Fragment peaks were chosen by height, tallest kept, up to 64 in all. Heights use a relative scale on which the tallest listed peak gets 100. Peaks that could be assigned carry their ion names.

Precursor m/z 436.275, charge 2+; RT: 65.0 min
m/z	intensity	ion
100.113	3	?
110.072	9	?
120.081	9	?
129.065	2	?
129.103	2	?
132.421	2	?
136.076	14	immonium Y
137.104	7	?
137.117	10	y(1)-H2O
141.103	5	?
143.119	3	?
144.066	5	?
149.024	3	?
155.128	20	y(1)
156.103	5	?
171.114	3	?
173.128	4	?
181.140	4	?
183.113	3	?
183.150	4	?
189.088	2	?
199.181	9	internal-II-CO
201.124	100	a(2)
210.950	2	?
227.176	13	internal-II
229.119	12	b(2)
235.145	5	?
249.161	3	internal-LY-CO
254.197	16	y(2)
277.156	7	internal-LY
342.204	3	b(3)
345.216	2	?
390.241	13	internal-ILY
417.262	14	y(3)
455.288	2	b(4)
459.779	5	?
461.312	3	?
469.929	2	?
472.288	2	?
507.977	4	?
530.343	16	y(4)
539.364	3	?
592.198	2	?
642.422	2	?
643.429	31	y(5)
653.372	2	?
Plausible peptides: {"DIILYVK[Label:13C(6)15N(2)]": "99%"}
Elemental formula: C36[13C]6H70N6[15N]2O11 | Theoretical neutral mass: 870.5306 Da | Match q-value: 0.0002 | From protein: eIF5-mimic protein 2 (BZW1, Q7L1Q6) | Position in protein: 273-279

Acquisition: Sampled organism(s): Homo sapiens. Sample details: strain: SNU-16; material: cells; health: stomach cancer; fraction: fraction 6. Digestion of the proteins employed trypsin. Instrument: Q Exactive; fragmentation: HCD.